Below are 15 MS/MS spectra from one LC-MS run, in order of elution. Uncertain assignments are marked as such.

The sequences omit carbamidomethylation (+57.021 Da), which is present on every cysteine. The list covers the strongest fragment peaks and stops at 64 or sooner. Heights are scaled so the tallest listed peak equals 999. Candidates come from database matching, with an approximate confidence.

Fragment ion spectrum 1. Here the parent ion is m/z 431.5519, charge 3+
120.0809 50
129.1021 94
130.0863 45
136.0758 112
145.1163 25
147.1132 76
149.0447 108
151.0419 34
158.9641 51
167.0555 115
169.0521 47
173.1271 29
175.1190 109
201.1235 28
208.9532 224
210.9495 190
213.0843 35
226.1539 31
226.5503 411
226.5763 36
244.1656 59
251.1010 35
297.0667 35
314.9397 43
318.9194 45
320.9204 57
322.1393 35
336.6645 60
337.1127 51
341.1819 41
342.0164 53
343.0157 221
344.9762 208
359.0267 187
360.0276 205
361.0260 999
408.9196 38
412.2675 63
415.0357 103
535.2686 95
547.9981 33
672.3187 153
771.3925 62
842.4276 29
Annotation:
136.0758	Y immonium
173.1271	a2
175.1190	y1
201.1235	b2
336.6645	y5(2+)
535.2686	y4
672.3187	y5
771.3925	y6
842.4276	y7
Best hit: LSSYAVHICSR
Estimated confidence: fairly confident, 90%
Monoisotopic mass: 1291.6343 Da
Intensity explained: 14%
Precursor neutral mass: 1291.634 Da
Order not fixed by the main ion series: L1-S2, S3-Y4, I8-S10

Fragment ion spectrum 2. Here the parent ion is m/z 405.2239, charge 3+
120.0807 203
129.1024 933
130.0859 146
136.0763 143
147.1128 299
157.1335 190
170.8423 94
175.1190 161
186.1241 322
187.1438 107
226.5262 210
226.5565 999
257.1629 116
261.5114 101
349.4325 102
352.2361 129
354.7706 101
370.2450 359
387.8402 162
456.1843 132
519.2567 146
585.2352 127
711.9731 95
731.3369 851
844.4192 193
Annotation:
129.1024	y1-H2O
130.0859	y1-NH3
147.1128	y1
157.1335	a2
257.1629	internal-AGK
352.2361	b4-H2O
370.2450	b4
456.1843	internal-PDGW
519.2567	y4
731.3369	y6
844.4192	y7
Best hit: IAGKLPDGWEK
Estimated confidence: fairly confident, 90%
Monoisotopic mass: 1212.6503 Da
Intensity explained: 54%
Precursor neutral mass: 1212.650 Da
Order not fixed by the main ion series: I1-K4, P6-D7, G8-E10

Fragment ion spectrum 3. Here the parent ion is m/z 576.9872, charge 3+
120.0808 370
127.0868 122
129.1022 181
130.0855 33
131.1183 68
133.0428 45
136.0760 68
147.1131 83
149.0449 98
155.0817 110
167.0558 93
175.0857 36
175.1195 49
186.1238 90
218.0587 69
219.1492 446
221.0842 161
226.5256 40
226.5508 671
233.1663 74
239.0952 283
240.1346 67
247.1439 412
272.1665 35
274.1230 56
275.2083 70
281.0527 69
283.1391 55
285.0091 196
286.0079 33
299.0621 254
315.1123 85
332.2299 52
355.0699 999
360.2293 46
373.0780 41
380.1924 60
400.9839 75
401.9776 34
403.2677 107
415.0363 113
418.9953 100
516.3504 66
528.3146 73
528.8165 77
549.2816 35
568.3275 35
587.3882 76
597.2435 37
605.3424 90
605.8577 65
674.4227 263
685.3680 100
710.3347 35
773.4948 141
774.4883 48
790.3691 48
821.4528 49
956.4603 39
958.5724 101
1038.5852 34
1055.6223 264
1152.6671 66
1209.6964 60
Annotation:
120.0808	F immonium
129.1022	y1-H2O
130.0855	y1-NH3
133.0428	C(cam) immonium
147.1131	y1
219.1492	a2
247.1439	b2
275.2083	y2
283.1391	internal-PGQ
315.1123	internal-CGP
332.2299	y3
360.2293	b3
380.1924	internal-PPGQ
403.2677	y4
516.3504	y5
528.3146	y11(2+)
528.8165	y11(2+) iso1
568.3275	y12-NH3(2+)
587.3882	y6
674.4227	y7
685.3680	y14(2+)
773.4948	y8
956.4603	b9
958.5724	y10
1038.5852	y11-NH3
1055.6223	y11
1152.6671	y12
1209.6964	y13
Best hit: VFICGPPGQVSAIAGKK
Estimated confidence: confident, 99%
Monoisotopic mass: 1727.9393 Da
Intensity explained: 43%
Precursor neutral mass: 1727.940 Da
Order not fixed by the main ion series: V1-F2, G8-Q9

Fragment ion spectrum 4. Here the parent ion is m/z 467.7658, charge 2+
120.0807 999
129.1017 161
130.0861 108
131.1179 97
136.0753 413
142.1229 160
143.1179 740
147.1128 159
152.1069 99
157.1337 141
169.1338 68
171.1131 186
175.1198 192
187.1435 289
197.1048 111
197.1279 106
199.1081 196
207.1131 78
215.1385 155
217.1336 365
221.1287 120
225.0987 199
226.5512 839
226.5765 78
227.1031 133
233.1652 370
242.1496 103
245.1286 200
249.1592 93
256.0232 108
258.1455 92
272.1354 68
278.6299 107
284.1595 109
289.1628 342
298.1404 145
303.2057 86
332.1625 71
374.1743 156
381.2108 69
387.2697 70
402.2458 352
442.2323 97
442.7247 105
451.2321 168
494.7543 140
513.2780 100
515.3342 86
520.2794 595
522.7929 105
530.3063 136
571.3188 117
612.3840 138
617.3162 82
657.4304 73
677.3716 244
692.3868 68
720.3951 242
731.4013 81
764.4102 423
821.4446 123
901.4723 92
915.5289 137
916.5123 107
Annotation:
120.0807	F immonium
129.1017	y1-H2O
130.0861	y1-NH3
147.1128	y1
187.1435	a2
197.1279	b2-H2O
215.1385	b2
258.1455	y2-H2O
284.1595	b3-H2O
374.1743	internal-PFE
520.2794	y4
720.3951	y6
821.4446	y7
Best hit: LTSLPFEK
Estimated confidence: fairly confident, 95%
Monoisotopic mass: 933.5171 Da
Intensity explained: 27%
Precursor neutral mass: 933.517 Da
Order not fixed by the main ion series: S3-L4, P5-E7

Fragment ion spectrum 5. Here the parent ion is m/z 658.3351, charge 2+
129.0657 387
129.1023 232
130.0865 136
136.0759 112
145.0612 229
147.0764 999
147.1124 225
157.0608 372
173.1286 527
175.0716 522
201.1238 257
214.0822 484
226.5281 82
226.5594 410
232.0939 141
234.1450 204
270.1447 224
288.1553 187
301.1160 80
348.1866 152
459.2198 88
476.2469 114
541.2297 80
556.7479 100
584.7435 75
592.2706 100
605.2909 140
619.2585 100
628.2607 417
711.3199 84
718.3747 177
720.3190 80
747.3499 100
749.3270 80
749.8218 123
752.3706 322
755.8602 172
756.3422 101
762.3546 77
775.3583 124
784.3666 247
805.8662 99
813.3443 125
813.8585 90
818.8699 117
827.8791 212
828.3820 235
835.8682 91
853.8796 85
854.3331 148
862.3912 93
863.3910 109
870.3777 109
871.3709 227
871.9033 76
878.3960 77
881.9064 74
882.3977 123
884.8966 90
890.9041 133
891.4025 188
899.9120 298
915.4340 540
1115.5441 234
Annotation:
136.0759	Y immonium
173.1286	a2
201.1238	b2
270.1447	b3-H2O
288.1553	b3
752.3706	y7
915.4340	y8
1115.5441	y10
Best hit: SISIYGSYVGNR
Estimated confidence: fairly confident, 90%
Monoisotopic mass: 1314.6568 Da
Intensity explained: 19%
Precursor neutral mass: 1314.656 Da
Order not fixed by the main ion series: S1-I2, G6-R12

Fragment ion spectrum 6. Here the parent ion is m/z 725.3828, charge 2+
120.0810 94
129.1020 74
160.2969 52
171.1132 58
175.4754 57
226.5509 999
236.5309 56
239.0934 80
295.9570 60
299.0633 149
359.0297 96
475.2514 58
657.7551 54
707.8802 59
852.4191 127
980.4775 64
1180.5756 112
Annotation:
129.1020	y1-H2O
171.1132	b2
852.4191	y7
980.4775	y8
1180.5756	y10
Best hit: LGVSLQADYDLQK
Estimated confidence: fairly confident, 90%
Monoisotopic mass: 1448.7511 Da
Intensity explained: 19%
Precursor neutral mass: 1448.751 Da
Order not fixed by the main ion series: L1-G2, S4-L5, A7-K13

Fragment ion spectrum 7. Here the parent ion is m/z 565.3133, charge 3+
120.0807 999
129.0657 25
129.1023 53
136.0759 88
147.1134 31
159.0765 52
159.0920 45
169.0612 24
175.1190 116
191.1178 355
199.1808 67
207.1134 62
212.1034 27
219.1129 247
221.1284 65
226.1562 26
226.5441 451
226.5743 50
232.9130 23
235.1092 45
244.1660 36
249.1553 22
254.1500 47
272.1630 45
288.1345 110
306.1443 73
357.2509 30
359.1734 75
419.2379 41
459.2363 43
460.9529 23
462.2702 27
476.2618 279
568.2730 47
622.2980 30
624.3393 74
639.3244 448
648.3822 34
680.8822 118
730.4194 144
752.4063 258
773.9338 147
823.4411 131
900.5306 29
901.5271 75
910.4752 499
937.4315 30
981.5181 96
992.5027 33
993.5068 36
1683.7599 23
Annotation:
120.0807	F immonium
136.0759	Y immonium
175.1190	y1
207.1134	a2
235.1092	b2
568.2730	y4
624.3393	y10(2+)
680.8822	y11(2+)
730.4194	y12(2+)
773.9338	y13(2+)
992.5027	y8
993.5068	y8 iso1
Best hit: FSVLVRPIVDETYR
Estimated confidence: confident, 99%
Monoisotopic mass: 1692.9199 Da
Intensity explained: 32%
Precursor neutral mass: 1692.918 Da
Order not fixed by the main ion series: V5-R6, P7-D10, E11-Y13
Probable co-eluting peptide: FASALYGPFR (2+, m/z 564.79): b2 219.1129, b3 306.1443, y3 419.2379, y4 476.2618, y5 639.3244, y6 752.4063, y7 823.4411, y8 910.4752, y9 981.5181

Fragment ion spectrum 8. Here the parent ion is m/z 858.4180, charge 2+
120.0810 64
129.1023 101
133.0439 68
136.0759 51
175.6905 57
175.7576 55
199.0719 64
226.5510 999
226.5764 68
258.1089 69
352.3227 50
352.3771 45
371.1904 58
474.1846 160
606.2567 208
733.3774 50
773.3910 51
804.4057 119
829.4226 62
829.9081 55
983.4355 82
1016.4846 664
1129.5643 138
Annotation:
199.0719	b2-H2O
474.1846	b4
804.4057	y7
1016.4846	y9
1129.5643	y10
Best hit: DTQELLPDAGQEMLR
Estimated confidence: fairly confident, 90%
Monoisotopic mass: 1714.8196 Da
Intensity explained: 34%
Precursor neutral mass: 1714.821 Da
Order not fixed by the main ion series: D1-E4, P7-D8, A9-R15

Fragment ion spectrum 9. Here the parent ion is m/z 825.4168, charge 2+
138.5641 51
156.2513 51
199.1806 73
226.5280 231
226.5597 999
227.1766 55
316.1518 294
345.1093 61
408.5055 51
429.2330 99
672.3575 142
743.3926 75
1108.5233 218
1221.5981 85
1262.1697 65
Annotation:
316.1518	b3
429.2330	b4
672.3575	y6
743.3926	y7
1108.5233	y10
1221.5981	y11
Best hit: SDLLIDSYAPEADLK
Estimated confidence: fairly confident, 90%
Monoisotopic mass: 1648.8196 Da
Intensity explained: 36%
Precursor neutral mass: 1648.819 Da
Order not fixed by the main ion series: S1-L3, D6-Y8, P10-K15

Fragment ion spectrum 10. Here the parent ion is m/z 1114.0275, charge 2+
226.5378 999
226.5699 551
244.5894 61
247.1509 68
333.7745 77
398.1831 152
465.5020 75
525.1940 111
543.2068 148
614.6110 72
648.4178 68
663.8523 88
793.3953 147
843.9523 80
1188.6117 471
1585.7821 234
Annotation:
398.1831	internal-PYH
525.1940	b5-H2O
543.2068	b5
793.3953	y13(2+)
1188.6117	y10
1585.7821	y13
Best hit: (pyro)-QSQTDVPYHPTYTGTVFFR
Estimated confidence: tentative, 60%
Precursor neutral mass: 2226.040 Da

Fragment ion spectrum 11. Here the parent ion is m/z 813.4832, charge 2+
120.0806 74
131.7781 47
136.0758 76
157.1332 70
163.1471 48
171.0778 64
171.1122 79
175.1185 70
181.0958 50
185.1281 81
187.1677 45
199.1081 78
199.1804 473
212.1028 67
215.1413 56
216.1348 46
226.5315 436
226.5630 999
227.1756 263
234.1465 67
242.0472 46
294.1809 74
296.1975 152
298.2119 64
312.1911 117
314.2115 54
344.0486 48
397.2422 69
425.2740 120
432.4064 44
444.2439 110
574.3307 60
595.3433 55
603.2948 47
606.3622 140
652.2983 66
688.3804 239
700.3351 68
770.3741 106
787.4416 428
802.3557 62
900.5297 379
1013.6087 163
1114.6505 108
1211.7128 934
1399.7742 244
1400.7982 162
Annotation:
171.1122	internal-VA
175.1185	y1
181.0958	internal-TP-H2O
199.1081	internal-TP
199.1804	a2
215.1413	internal-TL
227.1756	b2
294.1809	internal-PTL-H2O
296.1975	b3-H2O
312.1911	internal-PTL
314.2115	b3
397.2422	b4-H2O
425.2740	internal-PTLI
574.3307	y6
595.3433	b6-H2O
606.3622	y12(2+)
688.3804	y7
787.4416	y8
900.5297	y9
1013.6087	y10
1114.6505	y11
1211.7128	y12
1399.7742	y14
Best hit: LLSTPTLIVNSVAAAR
Estimated confidence: confident, 99%
Monoisotopic mass: 1624.9512 Da
Intensity explained: 60%
Precursor neutral mass: 1624.952 Da
Order not fixed by the main ion series: S11-A15

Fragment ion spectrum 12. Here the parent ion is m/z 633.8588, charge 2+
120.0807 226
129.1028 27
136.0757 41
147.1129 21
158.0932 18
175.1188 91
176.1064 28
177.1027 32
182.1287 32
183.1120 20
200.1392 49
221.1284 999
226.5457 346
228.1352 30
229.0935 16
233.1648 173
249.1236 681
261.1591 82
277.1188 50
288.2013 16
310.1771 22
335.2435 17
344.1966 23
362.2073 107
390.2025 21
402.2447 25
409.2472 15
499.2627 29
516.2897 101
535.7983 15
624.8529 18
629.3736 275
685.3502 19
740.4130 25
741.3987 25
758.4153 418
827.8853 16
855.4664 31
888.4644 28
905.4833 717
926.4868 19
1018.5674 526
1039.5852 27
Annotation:
120.0807	F immonium
129.1028	y1-H2O
136.0757	Y immonium
147.1129	y1
200.1392	a2
228.1352	b2
310.1771	y2
409.2472	y3
624.8529	precursor-H2O(2+)
685.3502	y5
855.4664	y7
926.4868	y8
1039.5852	y9
Best hit: QVLAGLFEVYK
Estimated confidence: fairly confident, 90%
Monoisotopic mass: 1265.7020 Da
Intensity explained: 10%
Precursor neutral mass: 1265.703 Da
Order not fixed by the main ion series: Q1-V2, G5-L6, F7-E8
Probable co-eluting peptide: TFLFEINNIR (2+, m/z 633.85): y1 175.1188, b2 249.1236, y2 288.2013, b3 362.2073, y3 402.2447, y4 516.2897, y5 629.3736, y6 758.4153, y7 905.4833, y8 1018.5674

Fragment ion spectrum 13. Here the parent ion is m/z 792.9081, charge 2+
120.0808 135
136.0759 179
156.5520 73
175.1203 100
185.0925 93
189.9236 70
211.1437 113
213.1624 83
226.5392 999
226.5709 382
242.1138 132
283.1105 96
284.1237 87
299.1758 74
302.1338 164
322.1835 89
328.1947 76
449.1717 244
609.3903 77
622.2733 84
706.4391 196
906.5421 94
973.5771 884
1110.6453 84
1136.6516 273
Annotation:
120.0808	F immonium
136.0759	Y immonium
175.1203	y1
185.0925	internal-PS
242.1138	internal-PSG
284.1237	b3-H2O
302.1338	b3
322.1835	y2
449.1717	b4
973.5771	y9
1136.6516	y10
Best hit: DSVM(ox)YPSGAILIFR
Estimated confidence: fairly confident, 90%
Monoisotopic mass: 1583.8018 Da
Intensity explained: 49%
Precursor neutral mass: 1583.802 Da
Order not fixed by the main ion series: D1-V3, P6-I12

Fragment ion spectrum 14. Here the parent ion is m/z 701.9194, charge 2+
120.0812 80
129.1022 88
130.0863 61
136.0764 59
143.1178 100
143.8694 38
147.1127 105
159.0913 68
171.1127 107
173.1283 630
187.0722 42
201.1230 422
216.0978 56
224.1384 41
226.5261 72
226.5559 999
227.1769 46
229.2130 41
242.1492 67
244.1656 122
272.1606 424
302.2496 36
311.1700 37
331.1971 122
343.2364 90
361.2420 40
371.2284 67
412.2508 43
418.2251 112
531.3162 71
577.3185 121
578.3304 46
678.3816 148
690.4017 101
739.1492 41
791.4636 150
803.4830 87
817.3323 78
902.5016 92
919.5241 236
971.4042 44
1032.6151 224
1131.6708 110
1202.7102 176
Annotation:
120.0812	F immonium
129.1022	y1-H2O
130.0863	y1-NH3
143.1178	internal-AV-CO
147.1127	y1
171.1127	internal-AV
173.1283	a2
201.1230	b2
242.1492	internal-LQ
244.1656	y2
272.1606	b3
331.1971	y3
343.2364	a4
371.2284	b4
418.2251	y4
531.3162	y5
678.3816	y6
791.4636	y7
902.5016	y8-NH3
919.5241	y8
1032.6151	y9
1131.6708	y10
1202.7102	y11
Best hit: SIAVLQLFLSSPK
Estimated confidence: confident, 99%
Monoisotopic mass: 1401.8232 Da
Intensity explained: 64%
Precursor neutral mass: 1401.824 Da
Order not fixed by the main ion series: S1-I2
Probable co-eluting peptide: WLDQCNPGLSQLISETLK (3+, m/z 701.36): y3 361.2420, y5 577.3185, y6 690.4017, y7 803.4830, b6 817.3323, b8 971.4042

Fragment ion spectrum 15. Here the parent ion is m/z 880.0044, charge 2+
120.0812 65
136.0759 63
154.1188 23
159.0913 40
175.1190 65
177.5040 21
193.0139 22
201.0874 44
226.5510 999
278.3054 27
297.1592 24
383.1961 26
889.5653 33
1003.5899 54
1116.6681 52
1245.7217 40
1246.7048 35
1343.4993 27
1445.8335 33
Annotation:
120.0812	F immonium
175.1190	y1
201.0874	b2
383.1961	b4-H2O
1003.5899	y8
1116.6681	y9
1245.7217	y10
1445.8335	y12
Best hit: EAISLELDLINIFIR
Estimated confidence: fairly confident, 90%
Monoisotopic mass: 1757.9927 Da
Intensity explained: 22%
Precursor neutral mass: 1757.994 Da
Order not fixed by the main ion series: E1-A2, S4-L5, D8-I14

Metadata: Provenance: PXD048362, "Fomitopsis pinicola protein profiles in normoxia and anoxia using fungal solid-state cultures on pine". Origin (species): Fomitopsis pinicola. Shotgun proteomics compared the brown-rot fungus Fomitopsis pinicola grown in solid-state culture on pine wood under normoxia (air) and anoxia (nitrogen). The aim was to characterise the molecular changes, including wood-degrading enzymes, induced by each atmosphere. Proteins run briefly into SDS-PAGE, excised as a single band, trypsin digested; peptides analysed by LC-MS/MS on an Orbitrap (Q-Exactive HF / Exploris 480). The peptides result from digestion with trypsin. Mass spectrometer used: Orbitrap Exploris 480.